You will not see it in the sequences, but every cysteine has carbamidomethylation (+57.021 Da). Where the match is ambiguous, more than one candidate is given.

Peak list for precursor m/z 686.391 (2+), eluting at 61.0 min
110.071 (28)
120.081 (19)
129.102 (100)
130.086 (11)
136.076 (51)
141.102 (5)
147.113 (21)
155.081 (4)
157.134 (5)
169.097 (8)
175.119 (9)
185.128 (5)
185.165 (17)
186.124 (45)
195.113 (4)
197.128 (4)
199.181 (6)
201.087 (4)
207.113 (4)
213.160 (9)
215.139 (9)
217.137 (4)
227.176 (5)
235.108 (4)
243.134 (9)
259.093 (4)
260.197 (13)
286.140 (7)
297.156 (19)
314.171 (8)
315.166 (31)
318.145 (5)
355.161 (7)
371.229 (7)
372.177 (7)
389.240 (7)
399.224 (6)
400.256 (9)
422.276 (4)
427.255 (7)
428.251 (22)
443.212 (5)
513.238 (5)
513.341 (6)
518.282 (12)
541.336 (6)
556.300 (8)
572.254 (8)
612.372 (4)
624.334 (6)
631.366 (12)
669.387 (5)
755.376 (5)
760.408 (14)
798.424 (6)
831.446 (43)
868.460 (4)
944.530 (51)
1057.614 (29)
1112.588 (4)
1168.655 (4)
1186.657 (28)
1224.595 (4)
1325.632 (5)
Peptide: GKEILAEIEELK (confidence 99%)
Molecular formula: C61H106N14O21; Backbone bonds with an ion: 10 of 11; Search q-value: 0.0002; Precursor neutral mass: 1370.767 Da; Residues whose order the peaks leave open: G1-K2
Ions assigned: y1 at 147.11, y2 at 260.20, y3 at 389.24, y4 at 518.28, y5 at 631.37, y6 at 760.41, y7 at 831.45, y8 at 944.53, y9 at 1057.61, y10 at 1186.66, b2 at 186.12, b3 at 315.17, b4 at 428.25, b5 at 541.34, b6 at 612.37, b10 at 1112.59, y1-H2O at 129.10, y1-NH3 at 130.09, y3-H2O at 371.23, y10-H2O at 1168.66, b2-NH3 at 169.10, b3-H2O at 297.16, a4 at 400.26, a5 at 513.34, internal LA-CO at 157.13, internal LA at 185.13, internal IL-CO at 199.18, internal AE at 201.09, internal EI-CO at 215.14, internal IL at 227.18, internal EI at 243.13, internal EE at 259.09, internal LAE at 314.17, internal EIE at 372.18, internal EILA at 427.26, internal AEIE at 443.21

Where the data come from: The proteins had been digested by trypsin. Spectra from Orbitrap Exploris 480, fragmentation method HCD.